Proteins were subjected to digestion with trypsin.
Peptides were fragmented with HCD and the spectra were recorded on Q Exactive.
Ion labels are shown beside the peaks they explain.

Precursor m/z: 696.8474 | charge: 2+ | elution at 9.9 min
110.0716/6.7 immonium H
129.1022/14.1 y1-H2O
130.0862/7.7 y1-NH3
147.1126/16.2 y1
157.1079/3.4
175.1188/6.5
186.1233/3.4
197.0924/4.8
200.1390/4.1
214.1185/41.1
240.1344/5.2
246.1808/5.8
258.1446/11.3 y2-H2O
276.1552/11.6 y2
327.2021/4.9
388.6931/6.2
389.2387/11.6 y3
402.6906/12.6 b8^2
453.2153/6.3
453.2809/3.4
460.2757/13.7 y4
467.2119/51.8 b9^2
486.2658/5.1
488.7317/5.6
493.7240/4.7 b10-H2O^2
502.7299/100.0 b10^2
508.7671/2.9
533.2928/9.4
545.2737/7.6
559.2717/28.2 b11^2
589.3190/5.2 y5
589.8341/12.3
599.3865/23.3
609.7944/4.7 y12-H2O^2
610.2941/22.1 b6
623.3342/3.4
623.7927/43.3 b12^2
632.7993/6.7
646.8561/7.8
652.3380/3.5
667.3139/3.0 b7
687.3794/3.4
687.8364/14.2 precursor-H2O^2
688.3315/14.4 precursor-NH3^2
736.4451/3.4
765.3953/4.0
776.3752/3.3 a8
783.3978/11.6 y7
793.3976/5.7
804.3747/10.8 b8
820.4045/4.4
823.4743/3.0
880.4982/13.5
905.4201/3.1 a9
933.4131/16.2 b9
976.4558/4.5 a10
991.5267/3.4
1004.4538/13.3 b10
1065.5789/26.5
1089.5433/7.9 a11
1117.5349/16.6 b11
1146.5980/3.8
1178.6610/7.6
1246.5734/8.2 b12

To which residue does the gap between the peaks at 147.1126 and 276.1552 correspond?
Taking the difference yields 129.0426, in agreement with glutamate (E), residue mass 129.0426.

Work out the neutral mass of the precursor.
The expression (m/z − 1.00728) × 2 evaluates to 1391.680 Da.

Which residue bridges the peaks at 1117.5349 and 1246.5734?
Gap: 129.0385 | Match: glutamate (E) | Residue mass: 129.0426

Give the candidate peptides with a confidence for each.
RGPPSDGHEALEK
Match confidence: 99%
Close rivals: n/a

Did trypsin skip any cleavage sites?
After R1; 1 in total.

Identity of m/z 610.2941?
m/z 610.2941 = b6; the first 6 residues (RGPPSD), charge 1+.

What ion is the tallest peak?
Peak at m/z 502.7299, assigned b10^2: the first 10 residues (RGPPSDGHEA), charge 2+.